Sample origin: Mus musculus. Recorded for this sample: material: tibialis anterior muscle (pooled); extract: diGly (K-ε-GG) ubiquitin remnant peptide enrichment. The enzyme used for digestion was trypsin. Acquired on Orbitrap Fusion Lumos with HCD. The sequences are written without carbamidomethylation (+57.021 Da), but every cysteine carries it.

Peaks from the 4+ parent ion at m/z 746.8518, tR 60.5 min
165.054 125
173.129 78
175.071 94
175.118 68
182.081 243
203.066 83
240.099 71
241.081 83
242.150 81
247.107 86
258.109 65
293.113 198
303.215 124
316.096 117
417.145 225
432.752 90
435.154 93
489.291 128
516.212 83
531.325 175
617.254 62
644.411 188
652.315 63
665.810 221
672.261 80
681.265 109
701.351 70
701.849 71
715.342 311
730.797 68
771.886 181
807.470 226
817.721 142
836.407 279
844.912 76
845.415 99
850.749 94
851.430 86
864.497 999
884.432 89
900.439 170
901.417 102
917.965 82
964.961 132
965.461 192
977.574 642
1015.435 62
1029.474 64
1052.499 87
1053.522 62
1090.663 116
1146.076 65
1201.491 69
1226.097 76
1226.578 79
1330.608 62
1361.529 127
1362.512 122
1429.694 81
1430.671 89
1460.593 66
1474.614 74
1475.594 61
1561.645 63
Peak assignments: 175.118 y1+ | 303.215 y2+ | 531.325 y4+ | 644.411 y5+ | 807.470 y6+ | 864.497 y7+ | 432.752 y7++ | 977.574 y8+ | 489.291 y8++ | 1090.663 y9+ | 917.965 y17++ | 1146.076 y20++ | 1226.097 y21++ | 817.721 y21+++ | 850.749 y22+++ | 884.432 y23+++ | 203.066 b2+ | 435.154 b4+ | 316.096 b3-H2O+ | 417.145 b4-H2O+ | 516.212 b5-H2O+ | 175.071 a2+
Shortlist:
1) DSMTVCWNRPDSDGGSEIIGYIVEKR | 99%
Modifications: only the fixed ones
Elemental formula: C126H198N36O44S2
Monoisotopic mass: 2983.3804 Da
Mass error: -0.8 ppm
Matched intensity: 47%
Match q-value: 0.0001
Protein: Titin (Ttn, A2ASS6)
Location: 25622-25647
Species: Mus musculus
Neutral mass: 2983.378 Da